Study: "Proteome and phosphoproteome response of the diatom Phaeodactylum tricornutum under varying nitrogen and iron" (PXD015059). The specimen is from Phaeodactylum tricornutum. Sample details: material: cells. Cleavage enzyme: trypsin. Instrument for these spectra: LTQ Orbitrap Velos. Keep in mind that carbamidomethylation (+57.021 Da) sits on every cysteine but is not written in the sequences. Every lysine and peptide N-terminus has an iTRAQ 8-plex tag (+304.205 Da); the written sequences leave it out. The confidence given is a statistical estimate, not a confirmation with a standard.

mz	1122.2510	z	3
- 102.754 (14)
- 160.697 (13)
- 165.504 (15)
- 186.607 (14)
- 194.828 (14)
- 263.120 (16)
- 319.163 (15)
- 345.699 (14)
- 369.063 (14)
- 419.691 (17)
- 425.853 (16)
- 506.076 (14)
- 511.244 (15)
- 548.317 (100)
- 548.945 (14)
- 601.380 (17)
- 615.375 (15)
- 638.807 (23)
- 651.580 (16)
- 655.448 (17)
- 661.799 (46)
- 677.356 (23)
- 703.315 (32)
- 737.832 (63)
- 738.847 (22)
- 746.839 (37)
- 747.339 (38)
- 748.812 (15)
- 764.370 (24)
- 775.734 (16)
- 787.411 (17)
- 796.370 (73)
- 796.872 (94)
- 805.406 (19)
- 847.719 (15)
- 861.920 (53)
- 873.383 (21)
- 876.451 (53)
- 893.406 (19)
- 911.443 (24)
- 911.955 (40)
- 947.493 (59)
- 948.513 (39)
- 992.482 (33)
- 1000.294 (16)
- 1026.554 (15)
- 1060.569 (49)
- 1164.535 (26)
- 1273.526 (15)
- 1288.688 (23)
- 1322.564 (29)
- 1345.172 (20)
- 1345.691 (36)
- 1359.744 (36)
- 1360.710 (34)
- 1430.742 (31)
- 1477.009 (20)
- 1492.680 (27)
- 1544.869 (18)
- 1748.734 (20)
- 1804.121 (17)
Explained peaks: 548.317 -> y4, 677.356 -> y5, 876.451 -> y7, 947.493 -> y8, 1060.569 -> y9, 1288.688 -> y11, 1359.744 -> y12, 1430.742 -> y13, 764.370 -> b4, 893.406 -> b5, 992.482 -> b6, 1164.535 -> b8, 747.339 -> b4-NH3, 1492.680 -> b12-H2O
Peptide matches: {"SQDEEVGDGTTSVIVLAAEVLAQAEPYLR": "probable, 90%"}
Formula: C139[13C]7H238N37[15N]O52 | Calculated monoisotopic mass: 3363.7352 Da | Mass error: -1.2 ppm | Share of listed intensity explained: 32% | Protein match: T-complex protein 1 subunit gamma (PHATRDRAFT_21789, B7G4D0) | Location: 90-118 | Protein's organism: Phaeodactylum tricornutum | Precursor neutral mass: 3363.731 Da | Order not shown by the fragments: S1-E4, G7-D8, G9-L16, E19-V20, Q23-A24, P26-R29